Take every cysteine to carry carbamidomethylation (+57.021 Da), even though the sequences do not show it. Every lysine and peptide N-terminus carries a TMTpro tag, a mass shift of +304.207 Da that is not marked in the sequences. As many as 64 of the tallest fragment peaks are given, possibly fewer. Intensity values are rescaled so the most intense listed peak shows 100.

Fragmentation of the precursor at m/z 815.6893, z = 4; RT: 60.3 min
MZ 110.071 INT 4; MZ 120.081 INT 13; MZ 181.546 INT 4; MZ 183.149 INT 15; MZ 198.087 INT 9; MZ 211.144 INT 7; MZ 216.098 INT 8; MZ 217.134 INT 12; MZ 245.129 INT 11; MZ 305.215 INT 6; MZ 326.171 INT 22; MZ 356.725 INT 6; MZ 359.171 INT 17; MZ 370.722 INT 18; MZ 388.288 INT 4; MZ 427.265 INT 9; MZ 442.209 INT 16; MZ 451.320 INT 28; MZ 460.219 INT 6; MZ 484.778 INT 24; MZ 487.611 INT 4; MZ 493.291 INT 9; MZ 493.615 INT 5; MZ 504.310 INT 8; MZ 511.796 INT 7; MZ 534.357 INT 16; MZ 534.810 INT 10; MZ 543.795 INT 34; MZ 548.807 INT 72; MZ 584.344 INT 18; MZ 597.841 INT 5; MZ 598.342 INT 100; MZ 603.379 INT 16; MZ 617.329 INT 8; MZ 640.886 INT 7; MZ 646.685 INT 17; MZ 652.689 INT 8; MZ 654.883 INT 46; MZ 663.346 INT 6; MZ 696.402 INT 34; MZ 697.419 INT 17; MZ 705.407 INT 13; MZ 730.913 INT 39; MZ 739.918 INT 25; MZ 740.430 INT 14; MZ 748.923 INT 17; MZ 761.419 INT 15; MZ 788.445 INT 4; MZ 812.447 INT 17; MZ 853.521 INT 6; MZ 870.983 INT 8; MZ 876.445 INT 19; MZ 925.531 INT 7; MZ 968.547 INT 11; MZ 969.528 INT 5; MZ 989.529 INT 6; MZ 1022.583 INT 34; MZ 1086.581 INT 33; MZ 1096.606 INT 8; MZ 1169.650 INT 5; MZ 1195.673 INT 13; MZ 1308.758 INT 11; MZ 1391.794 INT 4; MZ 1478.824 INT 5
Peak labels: 110.071: immonium H, 120.081: immonium F, 183.149: internal-PL-CO, 198.087: internal-NT-H2O, 211.144: internal-PL, 216.098: internal-NT, 217.134: internal-PF-CO, 245.129: internal-PF, 305.215: tag ion, 326.171: internal-PLD, 359.171: internal-PFN, 370.722: b(4)++, 427.265: b(5)++, 451.320: y(1), 460.219: internal-PFNT, 484.778: b(6)++, 504.310: b(2), 511.796: y(6)-CH4SO++, 534.357: y(2)-CH4SO, 543.795: y(6)++, 548.807: b(7)++, 598.342: b(8)++, 603.379: b(3), 617.329: y(7)++, 654.883: b(9)++, 696.402: b(10)-H2O++, 697.419: y(3)-CH4SO, 705.407: b(10)++, 739.918: b(11)-H2O++, 748.923: b(11)++, 761.419: y(3), 788.445: b(12)-H2O++, 812.447: y(4)-CH4SO, 853.521: b(5), 870.983: b(13)++, 876.445: y(4), 925.531: y(5)-CH4SO, 968.547: b(6), 969.528: b(15)-H2O++, 989.529: y(5), 1022.583: y(6)-CH4SO, 1086.581: y(6), 1096.606: b(7), 1169.650: y(7)-CH4SO, 1195.673: b(8), 1308.758: b(9), 1391.794: b(10)-H2O, 1478.824: b(11)-H2O
Assignment: AQVHLDQVITSPFNTAFPLDYM(ox)K
Estimated probability: 0.99
Alternatives: none close
Molecular formula: C137[13C]14H233N31[15N]4O42S; Calculated mass: 3258.7244 Da; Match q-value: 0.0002; From protein: Ankyrin-2 (Ank2, Q8C8R3); Residues: 2125-2147; Protein's organism: Mus musculus; Observed mass: 3258.728 Da; Order not shown by the fragments: A1-Q2, P12-F13, N14-A16, Y21-M22

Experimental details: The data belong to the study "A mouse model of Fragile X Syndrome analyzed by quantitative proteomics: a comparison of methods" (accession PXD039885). Taxonomy: Mus musculus. Conditions of this sample: material: cerebellum; tmt mix: wild type and Fmr1 knockout. Proteins were subjected to digestion with trypsin. Recorded with HCD fragmentation (instrument: Orbitrap Eclipse).